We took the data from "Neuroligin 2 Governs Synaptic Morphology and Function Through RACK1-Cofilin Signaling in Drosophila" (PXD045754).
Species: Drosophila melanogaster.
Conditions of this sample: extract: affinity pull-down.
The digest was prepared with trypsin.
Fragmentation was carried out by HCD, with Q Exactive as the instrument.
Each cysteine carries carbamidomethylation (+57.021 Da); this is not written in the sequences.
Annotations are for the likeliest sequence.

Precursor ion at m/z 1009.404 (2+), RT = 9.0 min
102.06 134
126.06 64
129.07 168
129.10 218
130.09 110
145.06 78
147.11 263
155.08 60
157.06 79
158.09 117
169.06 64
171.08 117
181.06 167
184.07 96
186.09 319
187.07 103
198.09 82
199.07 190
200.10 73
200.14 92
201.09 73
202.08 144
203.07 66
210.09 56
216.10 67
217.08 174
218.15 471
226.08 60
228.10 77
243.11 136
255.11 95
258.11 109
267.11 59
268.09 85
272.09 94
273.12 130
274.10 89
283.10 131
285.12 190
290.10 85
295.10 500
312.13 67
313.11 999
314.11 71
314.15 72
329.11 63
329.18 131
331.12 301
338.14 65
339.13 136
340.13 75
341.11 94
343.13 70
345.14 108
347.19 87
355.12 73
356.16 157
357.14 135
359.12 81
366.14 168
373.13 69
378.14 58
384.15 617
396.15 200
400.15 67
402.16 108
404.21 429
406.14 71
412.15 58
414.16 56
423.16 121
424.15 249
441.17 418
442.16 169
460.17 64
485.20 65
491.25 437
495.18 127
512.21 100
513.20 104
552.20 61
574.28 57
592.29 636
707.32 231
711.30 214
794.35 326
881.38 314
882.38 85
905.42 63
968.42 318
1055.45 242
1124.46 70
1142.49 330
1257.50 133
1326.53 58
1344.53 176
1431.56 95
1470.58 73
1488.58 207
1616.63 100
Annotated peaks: 147.11 y1+ +K; 218.15 y2+ +A; 347.19 y3+ +E; 404.21 y4+ +G; 491.25 y5+ +S; 592.29 y6+ +T; 707.32 y7+ +D; 794.35 y8+ +S; 881.38 y9+ +S; 968.42 y10+ +S; 1055.45 y11+ +S; 1142.49 y12+ +S; 1257.50 y13+ +D; 1344.53 y14+ +S; 1431.56 y15+ +S; 1488.58 y16+ +G; 217.08 b2+ +ES; 331.12 b3+ +N; 402.16 b4+ +A; 129.10 y1-H2O+; 130.09 y1-NH3+; 200.14 y2-H2O+; 329.18 y3-H2O+; 574.28 y6-H2O+; 1124.46 y12-H2O+; 1326.53 y14-H2O+; 1470.58 y16-H2O+; 199.07 b2-H2O+; 313.11 b3-H2O+; 384.15 b4-H2O+; 441.17 b5-H2O+; 442.16 b5-NH3+; 512.21 b6-H2O+; 513.20 b6-NH3+; 102.06 a1+; 129.07 internal AG; 145.06 internal GS; 158.09 internal NA-CO; 169.06 internal GE-H2O; 184.07 internal SN-H2O; 186.09 internal NA; 187.07 internal GE; 198.09 internal AGS-H2O; 200.10 internal AGA; 201.09 internal EA; 202.08 internal SN; 203.07 internal SD; 216.10 internal AGS; 243.11 internal NAG; 255.11 internal SNA-H2O; 258.11 internal GEA; 272.09 internal SSD-H2O; 273.12 internal SNA; 274.10 internal SGE; 290.10 internal SSD; 345.14 internal SGEA
Rank 1: ESNAGAGSSDSSSSSDTSGEAK [0.99]
Modifications: none
Theoretical neutral mass: 2016.7992 Da
Bond coverage: 19 of 21
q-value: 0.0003
Neutral mass: 2016.793 Da
Residues whose order the peaks leave open: E1-S2, G5-A6